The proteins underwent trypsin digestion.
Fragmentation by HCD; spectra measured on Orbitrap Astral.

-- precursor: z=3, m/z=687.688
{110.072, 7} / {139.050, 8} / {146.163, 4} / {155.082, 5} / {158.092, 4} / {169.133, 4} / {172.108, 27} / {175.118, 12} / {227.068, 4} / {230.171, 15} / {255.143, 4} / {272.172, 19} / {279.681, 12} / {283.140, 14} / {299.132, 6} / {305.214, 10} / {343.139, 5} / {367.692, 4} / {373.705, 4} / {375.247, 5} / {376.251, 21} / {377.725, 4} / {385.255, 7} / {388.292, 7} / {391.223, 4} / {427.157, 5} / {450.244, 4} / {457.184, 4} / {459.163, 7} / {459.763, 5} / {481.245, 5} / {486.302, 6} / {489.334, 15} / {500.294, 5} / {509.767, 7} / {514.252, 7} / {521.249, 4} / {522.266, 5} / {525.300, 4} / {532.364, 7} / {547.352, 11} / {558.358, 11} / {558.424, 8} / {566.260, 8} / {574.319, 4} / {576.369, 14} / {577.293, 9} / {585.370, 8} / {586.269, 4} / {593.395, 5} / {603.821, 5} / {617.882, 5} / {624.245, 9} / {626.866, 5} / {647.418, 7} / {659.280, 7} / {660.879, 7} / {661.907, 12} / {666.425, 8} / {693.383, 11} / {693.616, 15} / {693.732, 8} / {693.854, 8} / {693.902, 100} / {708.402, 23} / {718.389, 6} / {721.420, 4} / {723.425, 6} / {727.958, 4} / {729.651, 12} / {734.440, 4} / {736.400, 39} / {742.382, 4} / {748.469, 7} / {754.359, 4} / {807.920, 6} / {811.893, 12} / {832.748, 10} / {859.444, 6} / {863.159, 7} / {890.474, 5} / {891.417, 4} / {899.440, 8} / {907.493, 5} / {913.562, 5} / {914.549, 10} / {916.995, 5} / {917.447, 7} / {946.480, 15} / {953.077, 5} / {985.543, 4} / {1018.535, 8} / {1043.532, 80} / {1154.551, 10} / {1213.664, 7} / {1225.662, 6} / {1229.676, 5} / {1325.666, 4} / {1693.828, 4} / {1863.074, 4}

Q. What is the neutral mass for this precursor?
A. A neutral mass of 2060.042 Da follows from (m/z − 1.00728) × 3.

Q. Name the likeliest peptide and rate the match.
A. [TMTpro]-ALSC[Carbamidomethyl]PGQPSNC[Carbamidomethyl]VTIPR
ID confidence: 99%

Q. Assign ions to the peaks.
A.
1043.532: y9
736.400: b4
708.402: a4
376.251: b1
272.172: y2
489.334: b2
946.480: y8
283.140: int PGQ
576.369: b3
175.118: y1
558.358: b3-H2O
305.214: cleaved tag
1154.551: y10-NH3
577.293: y10-H2O 2+
1018.535: b7
585.370: y5
459.163: int PSNC[Carbamidomethyl]
385.255: y3
659.280: int PSNC[Carbamidomethyl]VT
859.444: y7
718.389: b4-H2O
299.132: int PSN
486.302: y4
890.474: b6
522.266: y9 2+
158.092: y1-NH3
255.143: y2-NH3
1325.666: y12

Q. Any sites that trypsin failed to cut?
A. None were missed.